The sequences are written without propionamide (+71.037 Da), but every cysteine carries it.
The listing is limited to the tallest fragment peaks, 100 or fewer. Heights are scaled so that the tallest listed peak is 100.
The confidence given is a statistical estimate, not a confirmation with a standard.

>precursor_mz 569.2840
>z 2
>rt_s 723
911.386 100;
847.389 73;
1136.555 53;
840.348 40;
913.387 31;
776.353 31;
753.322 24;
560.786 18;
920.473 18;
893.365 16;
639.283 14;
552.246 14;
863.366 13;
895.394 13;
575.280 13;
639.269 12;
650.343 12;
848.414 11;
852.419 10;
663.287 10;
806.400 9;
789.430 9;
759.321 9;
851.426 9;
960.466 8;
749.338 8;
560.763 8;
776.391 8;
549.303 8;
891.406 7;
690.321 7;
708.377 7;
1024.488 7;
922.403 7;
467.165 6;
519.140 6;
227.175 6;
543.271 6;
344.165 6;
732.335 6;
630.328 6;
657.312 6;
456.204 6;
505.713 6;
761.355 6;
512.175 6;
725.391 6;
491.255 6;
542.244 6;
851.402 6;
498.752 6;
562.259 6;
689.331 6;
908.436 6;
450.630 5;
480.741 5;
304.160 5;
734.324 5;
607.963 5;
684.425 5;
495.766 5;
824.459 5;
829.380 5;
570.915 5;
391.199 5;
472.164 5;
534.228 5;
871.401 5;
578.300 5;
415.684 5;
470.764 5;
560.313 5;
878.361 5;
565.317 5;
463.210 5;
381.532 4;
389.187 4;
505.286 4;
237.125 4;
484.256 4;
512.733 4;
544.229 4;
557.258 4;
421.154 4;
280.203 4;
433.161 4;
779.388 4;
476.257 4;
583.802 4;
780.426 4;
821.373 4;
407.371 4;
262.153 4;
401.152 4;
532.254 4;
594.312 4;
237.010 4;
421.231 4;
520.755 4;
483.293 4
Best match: LIASNSTM[Oxidation]ER, probability 99%
Error: +3.4 ppm
Bonds covered: 7 of 9
From protein: Actin-like protein 6B (ACTL6B, O94805)
Residues: 377-386
Protein's organism: Homo sapiens
Observed mass: 1136.553 Da
Order not fixed by the main ion series: T7-M8, E9-R10
Fragment ions:
* 227.175 = b2
* 280.203 = b3-H2O
* 304.160 = y2
* 456.204 = y8²⁺
* 480.741 = y9-CH4SO²⁺
* 512.733 = y9²⁺
* 534.228 = y4-H2O
* 552.246 = y4
* 560.763 = p-NH3²⁺
* 575.280 = y5-CH4SO
* 639.283 = y5
* 753.322 = y6
* 776.353 = y7-CH4SO
* 840.348 = y7
* 847.389 = y8-CH4SO
* 893.365 = y8-H2O
* 911.386 = y8
* 1024.488 = y9

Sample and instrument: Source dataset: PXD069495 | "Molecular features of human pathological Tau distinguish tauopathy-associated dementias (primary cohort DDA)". The material is from Homo sapiens. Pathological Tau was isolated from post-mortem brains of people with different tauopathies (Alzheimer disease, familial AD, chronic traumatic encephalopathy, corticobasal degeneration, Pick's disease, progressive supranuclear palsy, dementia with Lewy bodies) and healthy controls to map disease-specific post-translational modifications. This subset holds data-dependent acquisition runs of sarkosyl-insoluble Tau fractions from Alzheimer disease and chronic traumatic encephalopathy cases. Recorded for this sample: material: cerebral cortex; clinical group: chronic traumatic encephalopathy; extract: sarkosyl-insoluble fraction. For digestion, trypsin was used. Analysis was carried out on timsTOF Pro.